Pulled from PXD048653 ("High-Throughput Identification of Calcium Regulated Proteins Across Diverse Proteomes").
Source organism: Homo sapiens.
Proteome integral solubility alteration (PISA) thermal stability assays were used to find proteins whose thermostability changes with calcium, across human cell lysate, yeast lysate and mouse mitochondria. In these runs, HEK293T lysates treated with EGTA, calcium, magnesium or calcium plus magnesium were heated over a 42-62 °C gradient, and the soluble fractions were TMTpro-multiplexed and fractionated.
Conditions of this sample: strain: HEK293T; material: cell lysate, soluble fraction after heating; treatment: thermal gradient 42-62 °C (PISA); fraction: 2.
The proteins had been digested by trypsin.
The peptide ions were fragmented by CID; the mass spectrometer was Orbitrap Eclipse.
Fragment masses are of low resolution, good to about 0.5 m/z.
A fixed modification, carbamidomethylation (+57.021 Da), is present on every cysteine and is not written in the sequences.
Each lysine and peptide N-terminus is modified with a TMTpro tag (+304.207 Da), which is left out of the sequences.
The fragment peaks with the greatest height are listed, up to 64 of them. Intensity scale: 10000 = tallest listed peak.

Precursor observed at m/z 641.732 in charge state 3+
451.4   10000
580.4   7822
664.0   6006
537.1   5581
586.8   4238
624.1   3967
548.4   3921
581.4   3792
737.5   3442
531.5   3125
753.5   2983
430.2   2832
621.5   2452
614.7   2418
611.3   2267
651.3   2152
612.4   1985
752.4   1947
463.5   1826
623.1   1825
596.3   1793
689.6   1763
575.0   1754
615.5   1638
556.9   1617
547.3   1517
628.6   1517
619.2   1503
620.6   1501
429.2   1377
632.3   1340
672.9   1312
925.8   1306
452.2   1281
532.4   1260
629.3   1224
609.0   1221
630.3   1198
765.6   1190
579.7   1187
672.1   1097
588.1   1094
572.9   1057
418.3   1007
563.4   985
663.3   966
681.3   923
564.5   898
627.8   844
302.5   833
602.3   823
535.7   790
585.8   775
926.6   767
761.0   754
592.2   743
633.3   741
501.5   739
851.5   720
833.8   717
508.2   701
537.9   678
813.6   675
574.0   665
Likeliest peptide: ILIPALM[+15.9949]VTAEK - 0.99
Modified residues: oxidation on M7 | Chemical formula: C76[13C]14H157N15[15N]4O23S | Explained intensity: 38% | Bond coverage: 8 of 11 | From protein: Bifunctional epoxide hydrolase 2 (EPHX2, P34913) | Protein positions: 484-495 | Species: Homo sapiens | Neutral mass: 1922.174 Da | Order not fixed by the main ion series: I3-P4, A5-L6, T9-A10
Fragment assignments:
b1+: 418.3
y1+: 451.4
y1+ isotope: 452.2
b6++: 463.5
b2+: 531.5
b2+ isotope: 532.4
b7++: 537.1
y2+: 580.4
y2+ isotope: 581.4
b8++: 586.8
y8++: 592.2
y4+: 752.4
y11++: 753.5
y5+: 851.5